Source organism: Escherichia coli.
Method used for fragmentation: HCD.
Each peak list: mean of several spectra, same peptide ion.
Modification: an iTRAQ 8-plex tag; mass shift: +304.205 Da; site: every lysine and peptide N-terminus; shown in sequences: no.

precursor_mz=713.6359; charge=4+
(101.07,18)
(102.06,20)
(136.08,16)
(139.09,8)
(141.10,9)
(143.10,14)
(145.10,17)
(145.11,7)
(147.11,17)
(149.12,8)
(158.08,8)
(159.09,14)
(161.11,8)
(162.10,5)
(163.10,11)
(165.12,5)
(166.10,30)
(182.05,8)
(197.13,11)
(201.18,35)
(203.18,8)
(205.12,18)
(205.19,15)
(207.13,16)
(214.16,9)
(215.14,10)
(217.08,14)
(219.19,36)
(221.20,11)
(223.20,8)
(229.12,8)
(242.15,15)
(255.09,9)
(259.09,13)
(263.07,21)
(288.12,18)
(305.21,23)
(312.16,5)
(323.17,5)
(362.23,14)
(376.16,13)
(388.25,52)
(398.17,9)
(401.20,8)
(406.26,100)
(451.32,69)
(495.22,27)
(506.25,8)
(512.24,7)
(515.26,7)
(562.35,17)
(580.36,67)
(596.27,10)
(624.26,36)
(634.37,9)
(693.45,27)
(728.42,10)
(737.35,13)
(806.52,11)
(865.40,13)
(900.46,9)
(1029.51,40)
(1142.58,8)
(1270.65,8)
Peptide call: TPPGAGDEIQLTDAIDM[Oxidation]LIEK
Assignment confidence: confident, 99%
Formula: C110[13C]14H207N29[15N]2O42S; Calculated monoisotopic mass: 2850.5146 Da; Intensity explained: 45%; Backbone bonds with an ion: 10 of 20; Protein: UTP--glucose-1-phosphate uridylyltransferase (galU, P0AEP3); Location: 231-251; Residues whose order the peaks leave open: P2-A5, G6-D7, L11-M17
Peak assignments: 101.07 imm Q, 102.06 imm E, 288.12 internal-TDA, 305.21 cleaved tag, 323.17 internal-PPGA, 376.16 internal-IDM[Oxidation], 398.17 internal-PGAGD, 401.20 internal-LTDA, 406.26 b1, 451.32 y1, 495.22 internal-PPGAGD, 562.35 y2-H2O, 580.36 y2, 693.45 y3, 728.42 b5, 806.52 y4, 900.46 b7, 1029.51 b8, 1142.58 b9, 1270.65 b10